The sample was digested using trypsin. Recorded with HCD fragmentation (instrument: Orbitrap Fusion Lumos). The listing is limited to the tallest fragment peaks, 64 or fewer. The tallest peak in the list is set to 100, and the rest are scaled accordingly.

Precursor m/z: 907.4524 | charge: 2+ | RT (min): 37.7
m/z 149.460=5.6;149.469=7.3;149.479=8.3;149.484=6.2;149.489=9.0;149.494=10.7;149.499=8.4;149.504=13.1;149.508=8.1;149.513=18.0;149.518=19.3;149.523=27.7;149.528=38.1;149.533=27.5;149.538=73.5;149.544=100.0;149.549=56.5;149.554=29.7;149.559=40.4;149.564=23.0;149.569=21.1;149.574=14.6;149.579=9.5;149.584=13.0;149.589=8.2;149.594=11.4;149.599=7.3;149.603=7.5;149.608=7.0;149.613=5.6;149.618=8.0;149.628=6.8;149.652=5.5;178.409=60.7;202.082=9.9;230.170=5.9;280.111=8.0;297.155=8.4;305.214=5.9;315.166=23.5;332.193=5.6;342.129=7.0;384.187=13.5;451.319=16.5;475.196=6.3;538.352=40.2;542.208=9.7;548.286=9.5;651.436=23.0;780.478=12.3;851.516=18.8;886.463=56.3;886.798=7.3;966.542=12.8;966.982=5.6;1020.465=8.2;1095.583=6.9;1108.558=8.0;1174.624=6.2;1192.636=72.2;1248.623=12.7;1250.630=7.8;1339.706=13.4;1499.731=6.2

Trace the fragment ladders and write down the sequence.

Taking the precursor at m/z 907.4524 with its charge of 2+, we get a neutral mass of 1812.890 Da.

y series | from C-terminus | start H2O + H+ (19.018):
y1 451.319: +432.301 = K(+304.21)
y2 538.352: +87.033 = S
y3 651.436: +113.084 = L/I
y4 780.478: +129.042 = E
y5 851.516: +71.038 = A
y6 966.542: +115.026 = D
y7 1095.583: +129.041 = E
y8 1192.636: +97.053 = P
y9 1339.706: +147.070 = F
y10 1499.731: +160.025 = C(+57.02)
Going from the last y ion to the whole peptide (MH+): 314.17 = a stretch of undetermined residues

Start at 1.007 (a proton) and follow the b series from the N-terminus:
b2 202.082: +201.075 = a gap that fits N + S (order open)
b3 315.166: +113.084 = L/I
b4 475.196: +160.030 = C(+57.02)

Together the steps give [201.075]LC(+57.02)FPEDAELSK(+304.21), with each open stretch written as its mass. Each L may be isoleucine.

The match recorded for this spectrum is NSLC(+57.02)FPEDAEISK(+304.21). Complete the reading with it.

- NS: calculated 201.075, observed 201.075
The peptide's calculated mass is 1812.889 Da.

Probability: 0.99
Fragment matches: b2 = 202.082, b3-H2O = 297.155, tag ion = 305.214, b3 = 315.166, int. PED = 342.129, y1 = 451.319, b4 = 475.196, y2 = 538.352, int. PEDAE = 542.208, y3 = 651.436, y4 = 780.478, y5 = 851.516, y6 = 966.542, y7 = 1095.583, y8-H2O = 1174.624, y8 = 1192.636, y9 = 1339.706, y10 = 1499.731